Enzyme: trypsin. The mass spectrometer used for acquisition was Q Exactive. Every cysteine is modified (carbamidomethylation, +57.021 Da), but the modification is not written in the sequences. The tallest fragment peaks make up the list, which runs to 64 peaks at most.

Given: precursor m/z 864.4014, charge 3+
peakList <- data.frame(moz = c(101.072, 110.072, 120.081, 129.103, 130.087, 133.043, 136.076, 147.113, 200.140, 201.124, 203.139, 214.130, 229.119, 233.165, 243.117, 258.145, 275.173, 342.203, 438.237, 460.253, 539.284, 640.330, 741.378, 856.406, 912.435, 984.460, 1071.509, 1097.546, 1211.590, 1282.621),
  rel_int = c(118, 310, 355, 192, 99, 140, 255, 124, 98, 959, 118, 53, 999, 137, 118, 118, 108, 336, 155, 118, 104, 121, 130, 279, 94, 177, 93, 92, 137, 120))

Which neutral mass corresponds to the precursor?
2590.182 Da, calculated as (m/z − 1.00728) × 3.

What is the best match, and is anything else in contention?
DLLFSDDTECLANLQDTTTYQK, probability 99%

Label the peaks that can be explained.
147.113 = y1, 275.173 = y2, 438.237 = y3, 539.284 = y4, 640.330 = y5, 741.378 = y6, 856.406 = y7, 984.460 = y8, 1097.546 = y9, 1211.590 = y10, 1282.621 = y11, 229.119 = b2, 342.203 = b3, 129.103 = y1-H2O, 130.087 = y1-NH3, 258.145 = y2-NH3, 201.124 = a2, 101.072 = immonium Q, 120.081 = immonium F, 133.043 = immonium C(cam), 136.076 = immonium Y

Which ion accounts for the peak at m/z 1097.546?
The ion observed at m/z 1097.546 is y9. It represents the last 9 residues (LQDTTTYQK), charge 1+.